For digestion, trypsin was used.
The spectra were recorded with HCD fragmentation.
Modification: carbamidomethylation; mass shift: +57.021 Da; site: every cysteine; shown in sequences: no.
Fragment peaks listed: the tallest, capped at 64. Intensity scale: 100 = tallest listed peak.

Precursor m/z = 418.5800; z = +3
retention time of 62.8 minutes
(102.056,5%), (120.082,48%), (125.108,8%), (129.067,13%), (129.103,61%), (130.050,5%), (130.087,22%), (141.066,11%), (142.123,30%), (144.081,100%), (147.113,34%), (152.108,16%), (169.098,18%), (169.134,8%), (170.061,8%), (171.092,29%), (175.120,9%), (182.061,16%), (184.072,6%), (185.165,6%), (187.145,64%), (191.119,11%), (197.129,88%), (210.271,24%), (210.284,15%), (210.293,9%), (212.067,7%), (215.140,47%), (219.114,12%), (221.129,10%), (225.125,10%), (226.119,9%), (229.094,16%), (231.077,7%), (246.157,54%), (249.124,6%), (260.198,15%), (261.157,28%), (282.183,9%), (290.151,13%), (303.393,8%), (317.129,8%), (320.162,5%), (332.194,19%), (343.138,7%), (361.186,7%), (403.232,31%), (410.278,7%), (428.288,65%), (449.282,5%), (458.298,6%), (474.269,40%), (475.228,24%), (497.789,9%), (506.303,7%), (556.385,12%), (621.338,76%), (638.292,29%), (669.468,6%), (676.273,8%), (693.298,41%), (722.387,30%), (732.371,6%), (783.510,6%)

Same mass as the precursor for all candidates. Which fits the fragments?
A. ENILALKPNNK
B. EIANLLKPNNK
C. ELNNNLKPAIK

C
Tally of matched b and y ions: 3 for A, 3 for B and 8 for C.

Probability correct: 0.99
Marked peaks: y1 = 147.113 | y2 = 260.198 | y4 = 428.288 | y5 = 556.385 | y6 = 669.468 | y7 = 783.510 | y8++ = 449.282 | y9++ = 506.303 | y1-H2O = 129.103 | y1-NH3 = 130.087 | y4-H2O = 410.278 | y9-NH3++ = 497.789 | b2-H2O = 225.125 | a1 = 102.056 | a2 = 215.140